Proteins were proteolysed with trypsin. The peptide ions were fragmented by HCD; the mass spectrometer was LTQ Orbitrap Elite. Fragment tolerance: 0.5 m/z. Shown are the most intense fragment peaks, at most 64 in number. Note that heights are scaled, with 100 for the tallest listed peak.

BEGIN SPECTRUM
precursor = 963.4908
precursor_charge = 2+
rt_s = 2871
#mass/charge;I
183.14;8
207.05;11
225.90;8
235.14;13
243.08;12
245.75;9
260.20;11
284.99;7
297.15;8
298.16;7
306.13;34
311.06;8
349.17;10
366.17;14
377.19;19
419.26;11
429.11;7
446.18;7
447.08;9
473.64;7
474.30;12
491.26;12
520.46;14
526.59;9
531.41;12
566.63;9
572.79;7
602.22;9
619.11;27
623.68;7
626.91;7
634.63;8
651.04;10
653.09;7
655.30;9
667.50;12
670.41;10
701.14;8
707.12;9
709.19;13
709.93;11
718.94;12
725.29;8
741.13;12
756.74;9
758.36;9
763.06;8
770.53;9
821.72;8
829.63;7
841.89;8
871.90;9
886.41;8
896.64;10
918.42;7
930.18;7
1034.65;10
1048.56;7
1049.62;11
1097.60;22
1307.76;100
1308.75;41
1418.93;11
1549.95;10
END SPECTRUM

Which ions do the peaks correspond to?
y2 +IK 260.20; y4 +FI 520.46; y5 +F 667.50; y7 +ND 896.64; y9 +SN 1097.60; y11 +PI 1307.76; y13 +NQ 1549.95; b3 +AAY 306.13; b4 +A 377.19; b5 +N 491.26; b8 +QPI 829.63; b5-NH3 474.30; b6-NH3 602.22; a4 349.17; y11 13C 1308.75

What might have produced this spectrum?
AAYANQPISNNDFFIIK [near certain]

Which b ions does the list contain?
b3, b4, b5 and b8.

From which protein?
Uncharacterized protein (Ccel_2529, B8I692, Ruminiclostridium cellulolyticum), residues 117 to 133.

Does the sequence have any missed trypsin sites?
The peptide contains none.